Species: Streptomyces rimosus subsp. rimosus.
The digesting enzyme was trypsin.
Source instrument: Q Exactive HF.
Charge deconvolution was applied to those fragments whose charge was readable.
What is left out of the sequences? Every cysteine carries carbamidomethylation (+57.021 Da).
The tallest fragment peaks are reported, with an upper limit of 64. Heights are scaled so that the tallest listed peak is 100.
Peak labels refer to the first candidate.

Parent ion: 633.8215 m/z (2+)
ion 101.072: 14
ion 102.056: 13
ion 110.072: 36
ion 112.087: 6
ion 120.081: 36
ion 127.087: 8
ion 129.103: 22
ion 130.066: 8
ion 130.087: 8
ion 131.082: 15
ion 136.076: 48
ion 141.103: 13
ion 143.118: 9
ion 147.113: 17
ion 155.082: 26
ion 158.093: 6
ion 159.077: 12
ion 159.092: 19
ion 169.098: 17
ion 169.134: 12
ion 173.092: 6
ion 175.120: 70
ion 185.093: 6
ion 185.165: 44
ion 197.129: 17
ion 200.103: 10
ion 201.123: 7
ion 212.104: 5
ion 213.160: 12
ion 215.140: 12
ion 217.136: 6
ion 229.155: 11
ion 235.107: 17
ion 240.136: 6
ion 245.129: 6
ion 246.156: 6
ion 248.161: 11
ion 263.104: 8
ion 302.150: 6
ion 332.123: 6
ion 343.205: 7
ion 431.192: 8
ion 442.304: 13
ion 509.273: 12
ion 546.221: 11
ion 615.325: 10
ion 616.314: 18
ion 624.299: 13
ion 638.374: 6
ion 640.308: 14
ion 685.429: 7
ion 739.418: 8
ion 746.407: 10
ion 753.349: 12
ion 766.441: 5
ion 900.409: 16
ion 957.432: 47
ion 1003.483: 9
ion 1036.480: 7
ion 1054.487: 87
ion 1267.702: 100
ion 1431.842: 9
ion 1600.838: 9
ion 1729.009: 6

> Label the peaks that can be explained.
y1 +K = 147.113, y2 +T = 248.161, y4 +FN = 509.273, y5 +D = 624.299, y6 +E = 753.349, y7 +F = 900.409, y8 +G = 957.432, y9 +P = 1054.487, b2 +VI = 213.160, y1-H2O = 129.103, y1-NH3 = 130.087, y9-H2O = 1036.480, a2 = 185.165, int. PGF = 302.150, int. PGFE = 431.192, int. PGFED = 546.221, imm E = 102.056, imm F = 120.081

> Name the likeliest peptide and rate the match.
#1 VIPGFEDFNTK (very strong, 99%)